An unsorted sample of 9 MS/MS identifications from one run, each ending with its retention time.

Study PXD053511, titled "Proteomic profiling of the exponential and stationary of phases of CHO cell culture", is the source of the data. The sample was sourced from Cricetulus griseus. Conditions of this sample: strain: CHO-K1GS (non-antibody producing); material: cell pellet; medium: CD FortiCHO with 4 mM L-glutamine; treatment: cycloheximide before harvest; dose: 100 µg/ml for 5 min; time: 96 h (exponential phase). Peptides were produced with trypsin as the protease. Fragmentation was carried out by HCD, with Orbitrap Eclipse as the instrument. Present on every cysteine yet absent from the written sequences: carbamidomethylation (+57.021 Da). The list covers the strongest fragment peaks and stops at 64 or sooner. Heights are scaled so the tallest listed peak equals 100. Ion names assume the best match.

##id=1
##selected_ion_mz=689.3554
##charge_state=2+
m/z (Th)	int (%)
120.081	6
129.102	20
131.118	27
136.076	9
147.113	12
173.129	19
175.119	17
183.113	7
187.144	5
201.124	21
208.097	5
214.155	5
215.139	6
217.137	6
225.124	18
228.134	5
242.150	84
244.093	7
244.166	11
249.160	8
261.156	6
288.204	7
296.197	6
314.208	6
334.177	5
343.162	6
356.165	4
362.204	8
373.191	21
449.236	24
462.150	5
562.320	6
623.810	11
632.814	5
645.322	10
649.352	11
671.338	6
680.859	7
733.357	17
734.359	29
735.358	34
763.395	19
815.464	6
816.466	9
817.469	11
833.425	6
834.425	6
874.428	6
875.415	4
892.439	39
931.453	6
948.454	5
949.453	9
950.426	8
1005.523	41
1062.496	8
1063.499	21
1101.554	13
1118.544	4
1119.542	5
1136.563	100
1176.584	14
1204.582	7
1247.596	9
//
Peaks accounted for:
mz,ion
147.113,y1 +K
261.156,y2 +N
362.204,y3 +T
449.236,y4 +S
562.320,y5 +L
649.352,y6 +S
763.395,y7 +N
892.439,y8 +E
1005.523,y9 +L
1136.563,y10 +M
632.814,y11++ +Q
242.150,b2 +LQ
373.191,b3 +M
129.102,y1-H2O
874.428,y8-H2O
875.415,y8-NH3
1118.544,y10-H2O
1119.542,y10-NH3
1247.596,y11-NH3
623.810,y11-H2O++
225.124,b2-NH3
356.165,b3-NH3
214.155,a2
173.129,internal SL-CO
183.113,internal SL-H2O
201.124,internal SL
244.093,internal EN
Proposed peptide: LQMLENSLSTNK
Confidence in the match: confident
Elution time: 51.9 minutes

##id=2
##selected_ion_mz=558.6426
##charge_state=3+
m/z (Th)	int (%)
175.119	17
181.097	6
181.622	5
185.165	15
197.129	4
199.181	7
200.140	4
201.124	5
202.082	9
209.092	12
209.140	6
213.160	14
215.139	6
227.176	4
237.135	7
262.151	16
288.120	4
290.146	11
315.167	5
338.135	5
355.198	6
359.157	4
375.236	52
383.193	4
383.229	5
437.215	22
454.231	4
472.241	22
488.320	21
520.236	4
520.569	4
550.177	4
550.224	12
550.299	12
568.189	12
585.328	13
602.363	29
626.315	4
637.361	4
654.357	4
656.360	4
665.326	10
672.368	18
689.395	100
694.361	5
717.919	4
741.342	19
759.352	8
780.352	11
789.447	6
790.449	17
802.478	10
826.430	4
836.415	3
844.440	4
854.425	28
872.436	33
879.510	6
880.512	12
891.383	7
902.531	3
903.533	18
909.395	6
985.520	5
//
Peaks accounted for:
mz,ion
175.119,y1 +R
262.151,y2 +S
375.236,y3 +I
488.320,y4 +I
602.363,y5 +N
689.395,y6 +S
802.478,y7 +I
637.361,y11++
288.120,b3 +ESA
759.352,b7
872.436,b8 +L
985.520,b9 +I
672.368,y6-NH3
383.193,b4-H2O
626.315,b6-H2O
741.342,b7-H2O
854.425,b8-H2O
844.440,a8
199.181,internal LI-CO
201.124,internal IS
202.082,internal SN
227.176,internal LI
315.167,internal ISN
359.157,internal KDD
472.241,internal IKDD
Proposed peptide: ESAIKDDLISNIISR
Confidence in the match: confident
Elution time: 74.5 minutes

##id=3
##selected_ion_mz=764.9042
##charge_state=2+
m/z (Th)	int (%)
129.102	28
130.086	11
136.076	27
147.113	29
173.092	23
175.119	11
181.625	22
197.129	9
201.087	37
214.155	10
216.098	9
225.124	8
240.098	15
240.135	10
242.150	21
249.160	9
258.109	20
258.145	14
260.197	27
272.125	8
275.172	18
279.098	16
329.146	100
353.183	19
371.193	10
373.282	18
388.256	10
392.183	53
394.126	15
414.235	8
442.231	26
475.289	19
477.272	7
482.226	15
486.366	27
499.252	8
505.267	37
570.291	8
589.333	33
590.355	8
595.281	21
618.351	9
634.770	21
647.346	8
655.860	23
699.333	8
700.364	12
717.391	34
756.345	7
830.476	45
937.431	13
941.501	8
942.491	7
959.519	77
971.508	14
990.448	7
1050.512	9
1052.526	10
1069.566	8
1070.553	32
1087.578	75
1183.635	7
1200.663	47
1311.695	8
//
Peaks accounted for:
mz,ion
147.113,y1 +K
275.172,y2 +Q
388.256,y3 +L
475.289,y4 +S
589.333,y5 +N
717.391,y6 +Q
830.476,y7 +L
959.519,y8 +E
1087.578,y9 +Q
1200.663,y10 +L
201.087,b2 +AE
329.146,b3 +Q
442.231,b4 +L
570.291,b5 +Q
699.333,b6 +E
129.102,y1-H2O
130.086,y1-NH3
258.145,y2-NH3
700.364,y6-NH3
941.501,y8-H2O
942.491,y8-NH3
1069.566,y9-H2O
1070.553,y9-NH3
1183.635,y10-NH3
1311.695,y11-NH3
655.860,y11-H2O++
173.092,a2
414.235,a4
214.155,internal QL-CO
240.098,internal EQ-H2O
242.150,internal QL
258.109,internal EQ
353.183,internal EQL-H2O
371.193,internal EQL
499.252,internal EQLQ
Proposed peptide: AEQLQELQNSLQK
Confidence in the match: confident
Elution time: 54.2 minutes

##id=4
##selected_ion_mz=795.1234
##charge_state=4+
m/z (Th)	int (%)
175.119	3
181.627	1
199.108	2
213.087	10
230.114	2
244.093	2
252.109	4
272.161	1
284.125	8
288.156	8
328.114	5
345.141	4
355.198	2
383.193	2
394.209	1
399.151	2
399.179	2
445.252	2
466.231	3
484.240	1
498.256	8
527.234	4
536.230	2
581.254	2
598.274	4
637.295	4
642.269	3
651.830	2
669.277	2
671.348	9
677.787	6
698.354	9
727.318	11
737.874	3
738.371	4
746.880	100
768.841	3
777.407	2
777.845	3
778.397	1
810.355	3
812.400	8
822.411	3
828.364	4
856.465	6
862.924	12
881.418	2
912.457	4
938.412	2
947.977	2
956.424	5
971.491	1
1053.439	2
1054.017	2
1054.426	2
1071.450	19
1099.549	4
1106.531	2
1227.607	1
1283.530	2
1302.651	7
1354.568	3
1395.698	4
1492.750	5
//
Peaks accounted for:
mz,ion
175.119,y1 +R
445.252,y4 +AAQ
671.348,y6 +PE
856.465,y8 +GK
971.491,y9 +D
1099.549,y11 +GA
1227.607,y12 +Q
1395.698,y14 +PA
698.354,y14++
1492.750,y15 +P
746.880,y15++
498.256,y15+++
812.400,y16++ +M
862.924,y17++ +T
912.457,y18++ +V
947.977,y19++ +A
1054.017,y21++ +PD
252.109,b2 +NH
399.179,b3 +F
527.234,b4 +Q
598.274,b5 +A
727.318,b6 +E
828.364,b7 +T
956.424,b8 +Q
1071.450,b9 +D
536.230,b9++
1283.530,b11 +PD
642.269,b11++
1354.568,b12 +A
677.787,b12++
777.845,b14++ +VT
737.874,y15-H2O++
738.371,y15-NH3++
810.355,b7-H2O
938.412,b8-H2O
1053.439,b9-H2O
1054.426,b9-NH3
669.277,b12-NH3++
768.841,b14-H2O++
213.087,internal DP
230.114,internal TQ
244.093,internal QD
272.161,internal AVT
284.125,internal PDA
328.114,internal DPD
345.141,internal TQD
355.198,internal KPE
383.193,internal PDAV
394.209,internal PPAQ
399.151,internal DPDA
484.240,internal PDAVT
Proposed peptide: NHFQAETQDPDAVTMPPAQGADGKPEAAQR
Confidence in the match: confident
Elution time: 41.9 minutes

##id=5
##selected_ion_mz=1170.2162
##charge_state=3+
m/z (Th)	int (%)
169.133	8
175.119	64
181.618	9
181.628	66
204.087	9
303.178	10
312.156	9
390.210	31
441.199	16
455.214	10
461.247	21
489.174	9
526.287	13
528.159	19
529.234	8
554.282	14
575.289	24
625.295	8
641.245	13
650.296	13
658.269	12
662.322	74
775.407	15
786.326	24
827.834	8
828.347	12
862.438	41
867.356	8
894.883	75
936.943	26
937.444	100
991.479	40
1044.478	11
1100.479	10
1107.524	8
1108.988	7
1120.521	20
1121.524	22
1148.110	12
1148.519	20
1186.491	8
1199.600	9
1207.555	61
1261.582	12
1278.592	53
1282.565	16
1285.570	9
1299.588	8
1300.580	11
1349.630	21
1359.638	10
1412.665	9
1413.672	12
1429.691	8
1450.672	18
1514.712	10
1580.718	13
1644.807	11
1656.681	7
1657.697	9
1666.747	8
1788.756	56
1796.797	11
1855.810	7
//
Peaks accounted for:
mz,ion
175.119,y1 +R
303.178,y2 +Q
390.210,y3 +S
461.247,y4 +A
575.289,y5 +N
662.322,y6 +S
775.407,y7 +L
862.438,y8 +S
991.479,y9 +E
1120.521,y10 +E
1207.555,y11 +S
1278.592,y12 +A
1349.630,y13 +A
1450.672,y14 +T
1666.747,y16 +SE
658.269,b6
786.326,b7 +Q
1186.491,b11
1299.588,b12 +L
1412.665,b13 +L
528.159,b5-NH3
641.245,b6-NH3
1282.565,b12-NH3
1121.524,y10 iso1
1300.580,b12 iso1
1413.672,b13 iso1
Proposed peptide: QADDDIQGTQNLLTSIESETAASEESLSNASQR
Confidence in the match: confident
Elution time: 107.4 minutes

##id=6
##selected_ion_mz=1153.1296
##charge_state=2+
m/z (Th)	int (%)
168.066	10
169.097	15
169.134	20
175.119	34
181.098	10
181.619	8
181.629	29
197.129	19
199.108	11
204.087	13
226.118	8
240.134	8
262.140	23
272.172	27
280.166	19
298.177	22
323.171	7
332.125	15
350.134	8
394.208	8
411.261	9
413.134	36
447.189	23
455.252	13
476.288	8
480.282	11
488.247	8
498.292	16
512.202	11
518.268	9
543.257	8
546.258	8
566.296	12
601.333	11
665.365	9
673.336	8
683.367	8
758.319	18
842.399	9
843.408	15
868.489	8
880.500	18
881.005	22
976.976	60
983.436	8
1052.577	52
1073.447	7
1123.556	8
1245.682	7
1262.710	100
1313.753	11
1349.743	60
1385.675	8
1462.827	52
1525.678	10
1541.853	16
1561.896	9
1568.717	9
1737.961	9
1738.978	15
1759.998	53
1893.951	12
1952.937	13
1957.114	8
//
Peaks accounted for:
mz,ion
175.119,y1 +R
272.172,y2 +P
488.247,y4 +SE
601.333,y5 +L
868.489,y8 +PAV
1052.577,y10 +PS
1262.710,y12 +PL
1349.743,y13 +S
1462.827,y14 +L
1561.896,y15 +V
1759.998,y17 +PT
880.500,y17++
350.134,b3 +DSF
447.189,b4 +P
546.258,b5 +V
683.367,y6-NH3
1245.682,y12-NH3
332.125,b3-H2O
169.097,internal PA
169.134,internal PV-CO
181.098,internal PT-H2O
197.129,internal PV
199.108,internal PT
280.166,internal VPT-H2O
298.177,internal VPT
411.261,internal PTVL
498.292,internal PTVLS
881.005,y17++ iso1
Proposed peptide: DSFPVPTVLSPLPSPAVLSEPR
Confidence in the match: confident
Elution time: 113.0 minutes

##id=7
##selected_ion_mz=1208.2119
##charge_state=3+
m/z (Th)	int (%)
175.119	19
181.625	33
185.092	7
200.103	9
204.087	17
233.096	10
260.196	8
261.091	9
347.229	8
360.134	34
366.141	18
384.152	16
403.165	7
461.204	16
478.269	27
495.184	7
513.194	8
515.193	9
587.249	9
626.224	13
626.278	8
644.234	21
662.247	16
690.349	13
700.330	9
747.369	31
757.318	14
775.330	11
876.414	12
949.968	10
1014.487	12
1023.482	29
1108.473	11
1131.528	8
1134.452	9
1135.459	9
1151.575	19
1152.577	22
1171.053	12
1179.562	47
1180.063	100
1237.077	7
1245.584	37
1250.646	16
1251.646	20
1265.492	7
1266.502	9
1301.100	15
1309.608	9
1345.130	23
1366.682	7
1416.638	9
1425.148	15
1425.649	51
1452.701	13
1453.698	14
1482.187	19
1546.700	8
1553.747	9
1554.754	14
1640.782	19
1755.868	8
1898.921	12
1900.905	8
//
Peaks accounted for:
mz,ion
260.196,y2 +LK
347.229,y3 +S
478.269,y4 +M
690.349,y6 +PD
747.369,y7 +G
876.414,y8 +E
1023.482,y9 +F
1151.575,y10 +K
1250.646,y11 +V
1452.701,y13 +SD
1553.747,y14 +T
1640.782,y15 +S
1179.562,y22++
261.091,b2 +ME
662.247,b7
775.330,b8 +I
1134.452,b11 +CAQ
1265.492,b12 +M
1171.053,y22-NH3++
515.193,b6-H2O
644.234,b7-H2O
757.318,b8-H2O
233.096,a2
360.134,internal CAQ
403.165,internal EIC
461.204,internal PSFE
1135.459,b11 iso1
1152.577,y10 iso1
1180.063,y22++ iso1
1251.646,y11 iso1
1266.502,b12 iso1
1453.698,y13 iso1
1554.754,y14 iso1
Proposed peptide: MEGGGTEICAQMPSFEGSLSTSDVKFEGPDMSLK
Confidence in the match: confident
Elution time: 91.3 minutes

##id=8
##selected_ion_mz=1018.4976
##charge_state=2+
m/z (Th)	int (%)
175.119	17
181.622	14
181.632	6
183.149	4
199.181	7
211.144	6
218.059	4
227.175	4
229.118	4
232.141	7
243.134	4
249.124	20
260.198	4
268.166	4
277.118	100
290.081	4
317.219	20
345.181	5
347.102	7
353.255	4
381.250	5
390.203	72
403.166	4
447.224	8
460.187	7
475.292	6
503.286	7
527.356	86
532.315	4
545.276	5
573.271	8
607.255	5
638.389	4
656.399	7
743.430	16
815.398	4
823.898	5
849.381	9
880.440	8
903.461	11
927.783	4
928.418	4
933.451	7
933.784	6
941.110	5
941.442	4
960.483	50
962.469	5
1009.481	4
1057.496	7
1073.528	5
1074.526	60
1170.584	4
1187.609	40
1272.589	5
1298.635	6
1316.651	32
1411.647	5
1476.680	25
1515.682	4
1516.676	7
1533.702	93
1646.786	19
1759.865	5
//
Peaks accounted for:
mz,ion
260.198,y2 +LK
317.219,y3 +G
527.356,y5 +PL
656.399,y6 +E
743.430,y7 +S
903.461,y8 +C
960.483,y9 +G
1074.526,y10 +N
1187.609,y11 +L
1316.651,y12 +E
1476.680,y13 +C
1533.702,y14 +G
1646.786,y15 +L
823.898,y15++
1759.865,y16 +L
880.440,y16++
277.118,b2 +FE
390.203,b3 +L
503.286,b4 +L
849.381,b7 +GCE
962.469,b8 +L
638.389,y6-H2O
1057.496,y10-NH3
1170.584,y11-NH3
1298.635,y12-H2O
1515.682,y14-H2O
1516.676,y14-NH3
249.124,a2
475.292,a4
1009.481,p-H2O++
183.149,internal PL-CO
199.181,internal LL-CO
211.144,internal PL
218.059,internal GC
227.175,internal LL
243.134,internal EL
268.166,internal PLG
290.081,internal CE
347.102,internal GCE
381.250,internal PLGL
403.166,internal CEL
460.187,internal LGCE
Proposed peptide: FELLGCELNGCSEPLGLK
Confidence in the match: confident
Elution time: 93.4 minutes

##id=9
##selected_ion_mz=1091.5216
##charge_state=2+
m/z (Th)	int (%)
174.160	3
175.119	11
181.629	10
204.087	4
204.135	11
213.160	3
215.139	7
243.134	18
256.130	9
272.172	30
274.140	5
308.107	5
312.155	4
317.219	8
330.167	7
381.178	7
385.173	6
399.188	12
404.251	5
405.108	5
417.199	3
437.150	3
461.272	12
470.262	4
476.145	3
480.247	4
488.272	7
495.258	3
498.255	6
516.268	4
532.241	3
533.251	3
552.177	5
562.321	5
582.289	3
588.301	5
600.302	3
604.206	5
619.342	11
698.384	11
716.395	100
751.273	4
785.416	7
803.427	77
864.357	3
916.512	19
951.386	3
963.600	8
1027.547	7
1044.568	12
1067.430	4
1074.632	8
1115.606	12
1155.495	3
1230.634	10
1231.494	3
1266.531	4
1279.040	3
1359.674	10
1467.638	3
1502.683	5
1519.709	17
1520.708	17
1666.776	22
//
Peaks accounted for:
mz,ion
204.135,y2 +GK
317.219,y3 +L
404.251,y4 +S
461.272,y5 +G
562.321,y6 +T
619.342,y7 +G
716.395,y8 +P
803.427,y9 +S
916.512,y10 +I
1044.568,y11 +Q
1115.606,y12 +A
1230.634,y13 +D
1359.674,y14 +E
1519.709,y15 +C
1666.776,y16 +F
243.134,b2 +LE
330.167,b3 +S
417.199,b4 +S
516.268,b5 +V
1067.430,b9
1266.531,b11 +AQ
698.384,y8-H2O
785.416,y9-H2O
1027.547,y11-NH3
1502.683,y15-NH3
312.155,b3-H2O
399.188,b4-H2O
498.255,b5-H2O
215.139,a2
488.272,a5
256.130,internal PGT
274.140,internal SSV
308.107,internal FC
405.108,internal CED
437.150,internal FCE
476.145,internal CEDA
552.177,internal FCED
1520.708,y15 iso1
Proposed peptide: LESSVFCEDAQISPGTGSLGK
Confidence in the match: confident
Elution time: 70.6 minutes